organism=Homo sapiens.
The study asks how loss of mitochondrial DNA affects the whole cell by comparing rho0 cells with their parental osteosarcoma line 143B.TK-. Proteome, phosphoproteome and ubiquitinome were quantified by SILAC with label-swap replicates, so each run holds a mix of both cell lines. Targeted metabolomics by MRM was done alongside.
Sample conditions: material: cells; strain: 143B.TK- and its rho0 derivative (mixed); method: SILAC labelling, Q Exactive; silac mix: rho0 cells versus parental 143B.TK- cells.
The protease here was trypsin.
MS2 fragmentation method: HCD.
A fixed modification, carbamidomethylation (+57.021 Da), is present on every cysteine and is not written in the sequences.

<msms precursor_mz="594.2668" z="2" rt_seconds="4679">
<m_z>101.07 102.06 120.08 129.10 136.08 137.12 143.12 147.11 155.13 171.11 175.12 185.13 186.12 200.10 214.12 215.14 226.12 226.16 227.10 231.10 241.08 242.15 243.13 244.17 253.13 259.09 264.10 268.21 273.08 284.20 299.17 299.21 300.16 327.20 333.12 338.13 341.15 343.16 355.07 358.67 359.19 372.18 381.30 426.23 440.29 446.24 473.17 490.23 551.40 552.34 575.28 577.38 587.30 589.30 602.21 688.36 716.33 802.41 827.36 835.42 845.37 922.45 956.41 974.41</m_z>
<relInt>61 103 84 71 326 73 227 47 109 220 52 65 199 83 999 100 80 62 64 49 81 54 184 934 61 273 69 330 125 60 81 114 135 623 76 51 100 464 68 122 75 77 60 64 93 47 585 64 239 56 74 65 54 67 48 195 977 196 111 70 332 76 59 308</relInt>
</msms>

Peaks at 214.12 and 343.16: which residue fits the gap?
Subtraction gives 129.04, which matches the residue mass of glutamate (E) (129.04).

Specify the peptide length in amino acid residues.
It has 10 residues.

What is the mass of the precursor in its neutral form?
Using (m/z − 1.00728) × 2, the mass is 1186.519 Da.

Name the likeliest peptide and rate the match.
(carb)-GLEEPEMDPK
Confidence in the match: 0.99

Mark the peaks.
b2 at 214.12, y6 at 716.33, y2 at 244.17, internal PEMD at 473.17, b3 at 343.16, y7 at 845.37, y8 at 974.41, internal EE at 259.09, a2 at 186.12, internal LE at 243.13, y6++ at 358.67, y7-H2O at 827.36, imm. E at 102.06, internal LE-CO at 215.14, internal EE-H2O at 241.08, internal LEE at 372.18, y3 at 359.19, y1-H2O at 129.10, internal EP at 227.10, y4 at 490.23, y2-H2O at 226.16, y8-H2O at 956.41, internal EE-CO at 231.10, y1 at 147.11

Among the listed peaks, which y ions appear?
y1, y2, y3, y4, y6, y7 and y8.